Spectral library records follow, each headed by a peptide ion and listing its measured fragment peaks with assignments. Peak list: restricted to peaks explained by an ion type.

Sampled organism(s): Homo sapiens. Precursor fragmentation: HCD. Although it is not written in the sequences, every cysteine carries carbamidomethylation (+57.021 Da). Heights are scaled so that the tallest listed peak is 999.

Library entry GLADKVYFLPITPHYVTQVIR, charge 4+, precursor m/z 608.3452
101.072	140	imm Q
110.072	142	imm H
120.081	512	imm F
136.076	364	imm Y
143.118	456	a2
171.113	163	b2
175.119	40	y1
242.150	128	b3
312.193	109	internal-PIT
364.186	79	internal-YVT
475.274	317	y12+++
508.289	216	y8++
556.813	212	y9++
557.317	217	y9++ isotope
584.341	84	b6
616.376	161	y5
712.407	999	y12++
715.442	85	y6
747.403	195	b7
768.949	33	y13++
878.503	127	y7
894.470	416	b8
1007.558	34	b9
1015.559	36	y8
1112.617	242	y9
1213.662	78	y10
Reliability: 99%